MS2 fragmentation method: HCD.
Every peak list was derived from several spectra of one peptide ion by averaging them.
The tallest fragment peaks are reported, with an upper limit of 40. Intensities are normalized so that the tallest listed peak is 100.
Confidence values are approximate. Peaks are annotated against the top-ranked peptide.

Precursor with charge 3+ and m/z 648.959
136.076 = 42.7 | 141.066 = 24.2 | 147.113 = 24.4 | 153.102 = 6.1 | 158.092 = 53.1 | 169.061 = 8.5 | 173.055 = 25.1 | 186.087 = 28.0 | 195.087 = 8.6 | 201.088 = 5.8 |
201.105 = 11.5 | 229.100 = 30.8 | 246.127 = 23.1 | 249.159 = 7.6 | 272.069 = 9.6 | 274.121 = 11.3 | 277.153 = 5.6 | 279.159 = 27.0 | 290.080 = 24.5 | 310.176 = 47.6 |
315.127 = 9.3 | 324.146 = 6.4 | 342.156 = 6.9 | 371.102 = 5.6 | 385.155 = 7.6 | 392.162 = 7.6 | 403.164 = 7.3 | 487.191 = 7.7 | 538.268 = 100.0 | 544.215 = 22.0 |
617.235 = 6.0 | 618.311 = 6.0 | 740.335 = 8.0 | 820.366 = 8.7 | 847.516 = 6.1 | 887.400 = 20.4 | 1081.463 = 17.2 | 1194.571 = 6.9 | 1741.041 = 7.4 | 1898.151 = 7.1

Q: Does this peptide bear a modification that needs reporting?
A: Yes. On the peptide: carbamidomethylation on C4.

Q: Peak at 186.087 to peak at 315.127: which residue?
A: Peak-to-peak difference 129.040; matches glutamate (E), residue mass 129.043.

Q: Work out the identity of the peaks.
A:
ion	m/z
y1	147.113
y2	310.176
y4	538.268
y6	740.335
y7	887.400
y9	1081.463
y10	1194.571
b2	186.087
b3	315.127
b2-NH3	169.061
a2	158.092
internal GH	195.087
internal AE	201.088
internal PM-CO	201.105
internal PM	229.100
internal C[Carbamidomethyl]I-CO	246.127
internal IY-CO	249.159
internal EC[Carbamidomethyl]-H2O	272.069
internal C[Carbamidomethyl]I	274.121
internal IY	277.153
internal EC[Carbamidomethyl]	290.080
internal GHF	342.156
internal EC[Carbamidomethyl]I-H2O	385.155
internal PMY	392.162
internal EC[Carbamidomethyl]I	403.164
internal HFSD	487.191
Imm-Y	136.076

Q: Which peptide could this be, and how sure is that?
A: NAEC[Carbamidomethyl]IYLGHFSDPMYK, 0.99